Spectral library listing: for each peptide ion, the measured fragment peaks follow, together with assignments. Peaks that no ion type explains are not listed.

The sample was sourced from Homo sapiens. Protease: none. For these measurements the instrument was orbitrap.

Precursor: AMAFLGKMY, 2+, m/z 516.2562
-----
120.081|55.9 <Imm-F>,
136.076|36.2 <Imm-Y>,
175.090|100.0 <a2>,
182.081|18.9 <y1>,
203.085|76.0 <b2>,
274.122|20.4 <b3>,
299.208|16.0 <LGK internal>,
313.122|11.4 <y2>,
317.165|12.1 <GKM internal>,
332.196|8.0 <AFL internal>,
350.153|5.1 <MAF internal>,
389.218|4.4 <AFLG internal>,
393.196|2.8 <a4>,
421.190|3.7 <b4>,
430.248|19.3 <LGKM internal>,
441.217|8.8 <y3>,
446.277|3.6 <FLGK internal>,
498.238|20.0 <y4>,
611.322|11.4 <y5>,
758.389|3.7 <y6>,
829.426|2.7 <y7>
-----
Reliability: fairly high, 90%
Also possible: AMAFIGKMY: very low, 5%

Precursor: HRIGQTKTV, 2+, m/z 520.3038
-----
110.071|30.4 <Imm-H>,
118.086|5.9 <y1>,
201.123|8.2 <y2-H2O>,
212.140|5.2 <TK-H2O internal>,
219.134|21.5 <y2>,
230.150|16.4 <TK internal>,
277.141|22.4 <b2-NH3>,
294.168|22.8 <b2>,
338.188|7.7 <b6-H2O²⁺>,
402.236|12.3 <b7-H2O²⁺>,
464.273|9.9 <b4>,
564.336|25.8 <a5>,
592.331|62.0 <b5>,
665.384|42.8 <a6>,
675.369|40.8 <b6-H2O>,
693.379|33.0 <b6>,
804.448|17.0 <b7-NH3>,
821.474|100.0 <b7>,
902.541|4.2 <y8>,
904.510|32.1 <b8-H2O>,
922.521|50.4 <b8>,
1039.599|20.7 <parent>
-----
Reliability: high, 99%

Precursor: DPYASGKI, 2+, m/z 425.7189
-----
132.102|14.9 <y1>,
136.076|100.0 <Imm-Y>,
185.092|72.5 <a2>,
213.087|31.1 <b2>,
260.197|19.9 <y2>,
273.156|21.7 <SGK internal>,
317.219|16.6 <y3>,
358.139|7.2 <b3-H2O>,
376.149|14.7 <b3>,
404.251|37.1 <y4>,
475.287|36.6 <y5>,
638.351|29.7 <y6>
-----
Reliability: high, 99%

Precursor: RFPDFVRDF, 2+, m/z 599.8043
-----
112.087|11.6 <Imm-R-NH3>,
120.081|100.0 <Imm-F>,
166.086|25.7 <y1>,
250.119|10.8 <b4-NH3²⁺>,
276.182|6.3 <a2>,
287.151|7.8 <b2-NH3>,
360.155|5.4 <FPD internal>,
499.231|8.5 <b4-NH3>,
516.257|47.9 <b4>,
536.283|11.8 <y4>,
663.325|28.7 <b5>,
683.351|28.8 <y5>,
734.398|7.0 <a6>,
762.395|7.8 <b6>,
895.429|40.2 <y7>,
918.493|16.2 <b7>,
1042.504|7.5 <y8>,
1198.597|74.7 <parent>
-----
Reliability: high, 99%

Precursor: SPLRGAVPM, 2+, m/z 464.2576
-----
150.058|1.8 <y1>,
157.097|4.3 <a2>,
185.092|5.6 <b2>,
247.111|55.8 <y2>,
291.672|1.7 <b6²⁺>,
437.250|1.7 <b4-NH3>,
454.278|6.1 <b4>,
495.303|2.4 <PLRGA internal>,
554.341|14.9 <a6>,
582.336|33.5 <b6>,
594.372|1.9 <PLRGAV internal>,
653.409|100.0 <a7>,
681.404|40.9 <b7>,
743.426|1.8 <y7>
-----
Reliability: high, 99%

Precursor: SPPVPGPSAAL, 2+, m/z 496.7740
-----
132.102|100.0 <y1>,
157.097|28.5 <a2>,
167.082|9.6 <b2-H2O>,
185.092|27.0 <b2>,
203.139|26.9 <y2>,
238.119|5.1 <PSA-H2O internal>,
256.130|7.2 <PSA internal>,
264.135|5.3 <b3-H2O>,
282.145|21.3 <b3>,
294.182|7.5 <PPV internal>,
339.166|7.4 <PGPS internal>,
353.219|7.9 <a4>,
381.213|22.7 <b4>,
410.204|10.5 <PGPSA internal>,
481.241|8.4 <PGPSAA internal>,
535.285|10.7 <b6>,
612.338|8.7 <y7>,
701.367|6.4 <b8-H2O>,
790.409|8.0 <b9>
-----
Reliability: high, 99%